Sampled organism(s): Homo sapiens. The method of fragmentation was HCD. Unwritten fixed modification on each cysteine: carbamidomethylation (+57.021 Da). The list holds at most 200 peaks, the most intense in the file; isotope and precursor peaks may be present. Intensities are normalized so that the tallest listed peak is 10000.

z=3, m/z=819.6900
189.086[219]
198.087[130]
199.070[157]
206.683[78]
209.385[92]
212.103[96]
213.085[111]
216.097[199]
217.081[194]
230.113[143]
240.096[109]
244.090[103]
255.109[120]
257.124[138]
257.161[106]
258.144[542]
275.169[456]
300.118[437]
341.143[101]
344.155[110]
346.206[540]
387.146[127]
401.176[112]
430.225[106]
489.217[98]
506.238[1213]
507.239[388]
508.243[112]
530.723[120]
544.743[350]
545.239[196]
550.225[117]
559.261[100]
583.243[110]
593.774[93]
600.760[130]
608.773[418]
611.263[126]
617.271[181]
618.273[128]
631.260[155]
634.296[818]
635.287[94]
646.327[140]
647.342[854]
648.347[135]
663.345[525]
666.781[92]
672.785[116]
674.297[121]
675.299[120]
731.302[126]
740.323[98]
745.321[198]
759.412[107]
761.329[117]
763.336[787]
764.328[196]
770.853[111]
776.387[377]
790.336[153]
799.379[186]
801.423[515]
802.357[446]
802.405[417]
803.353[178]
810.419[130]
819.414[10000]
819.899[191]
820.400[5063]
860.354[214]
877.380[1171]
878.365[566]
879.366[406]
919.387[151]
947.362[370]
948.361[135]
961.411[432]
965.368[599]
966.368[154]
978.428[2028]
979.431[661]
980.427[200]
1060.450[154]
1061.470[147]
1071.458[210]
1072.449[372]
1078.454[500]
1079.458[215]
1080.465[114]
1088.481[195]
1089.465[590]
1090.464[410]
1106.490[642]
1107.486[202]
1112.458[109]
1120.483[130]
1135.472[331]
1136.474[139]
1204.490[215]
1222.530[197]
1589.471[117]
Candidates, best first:
1. DTTSDKDDSLGSQQTNEQCAQK with an M+1 precursor, 90%
Modifications: only the fixed ones | Matched intensity: 44% | Residues the ladder does not order: D1-T2, T3-S9, S12-Q13, Q21-K22
Annotated peaks: y2 = 275.17, y3 = 346.21, y4 = 506.24, y5 = 634.30, y6 = 763.34, y7 = 877.38, y8 = 978.43, y9 = 1106.49, y20^2 = 1120.48, b2 = 217.08, b9 = 965.37, b10 = 1078.45, b11 = 1135.47, b15^2 = 790.34, y2-H2O = 257.16, y2-NH3 = 258.14, y4-NH3 = 489.22, y5-NH3 = 617.27, y6-H2O = 745.32, y7-NH3 = 860.35, y8-NH3 = 961.41, y9-H2O = 1088.48, y9-NH3 = 1089.47, y9-H2O^2 = 544.74, y10-H2O^2 = 608.77, b2-H2O = 199.07, b3-H2O = 300.12, b4-H2O = 387.15, b6-NH3 = 631.26, b9-H2O = 947.36, b10-H2O = 1060.45, b10-H2O^2 = 530.72, b12-H2O = 1204.49, b13-H2O^2 = 666.78, b14-NH3^2 = 731.30, a2 = 189.09, int. SQ-H2O = 198.09, int. QT-H2O = 212.10, int. SQ = 216.10, int. QT = 230.11, int. NE = 244.09, int. QQ = 257.12, int. SQQ = 344.16, int. GSQQ = 401.18, y4 iso1 = 507.24, y4 iso2 = 508.24, y9-H2O^2 iso1 = 545.24, y5-NH3 iso1 = 618.27, b9-H2O iso1 = 948.36, b9 iso1 = 966.37, y8 iso1 = 979.43, y8 iso2 = 980.43, b10 iso1 = 1079.46, b10 iso2 = 1080.47, y9-NH3 iso1 = 1090.46, y9 iso1 = 1107.49, b11 iso1 = 1136.47